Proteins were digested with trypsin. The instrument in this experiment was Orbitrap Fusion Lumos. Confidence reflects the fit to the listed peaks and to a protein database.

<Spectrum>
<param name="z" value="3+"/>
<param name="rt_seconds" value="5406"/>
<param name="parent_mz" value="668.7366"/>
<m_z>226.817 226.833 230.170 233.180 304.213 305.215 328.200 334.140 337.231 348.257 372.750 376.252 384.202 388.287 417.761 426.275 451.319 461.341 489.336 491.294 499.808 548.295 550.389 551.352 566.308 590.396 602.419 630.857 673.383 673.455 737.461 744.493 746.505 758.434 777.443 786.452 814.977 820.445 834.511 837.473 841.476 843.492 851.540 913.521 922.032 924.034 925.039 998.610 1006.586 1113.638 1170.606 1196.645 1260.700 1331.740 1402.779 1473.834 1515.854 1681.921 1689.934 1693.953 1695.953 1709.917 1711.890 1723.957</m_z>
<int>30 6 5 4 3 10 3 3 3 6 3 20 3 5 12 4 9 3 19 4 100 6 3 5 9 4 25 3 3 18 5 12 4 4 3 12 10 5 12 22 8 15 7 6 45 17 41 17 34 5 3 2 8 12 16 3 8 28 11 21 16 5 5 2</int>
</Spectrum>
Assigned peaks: 499.808 = y5 2+, 1006.586 = b7, 602.419 = b3, 376.252 = b1, 489.336 = b2, 673.455 = b4, 998.610 = y5, 1402.779 = y9, 1331.740 = y8, 834.511 = y4-NH3, 744.493 = b5, 417.761 = y4-NH3 2+, 305.215 = cleaved tag, 814.977 = y11 2+, 451.319 = y1, 1260.700 = y7, 1515.854 = y10, 851.540 = y4, 348.257 = a1, 548.295 = internal-FPFR, 1113.638 = y6, 737.461 = y3-NH3, 758.434 = y10 2+, 426.275 = y4 2+, 491.294 = y5-NH3 2+, 590.396 = y2-NH3, 777.443 = b11 2+, 630.857 = y7 2+, 461.341 = a2, 334.140 = internal-AFD, 304.213 = y2 2+
Call: (tmtpro)-ALLAAFDFPFRK(tmtpro)
Probability: 99%
Mods: a TMTpro tag on the N-terminus and a TMTpro tag on K12; Chemical formula: C85[13C]14H152N18[15N]4O21; Theoretical neutral mass: 2003.1853 Da; Precursor mass error: +1.3 ppm; Matched intensity: 53%; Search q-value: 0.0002; Residues the ladder does not order: P9-F10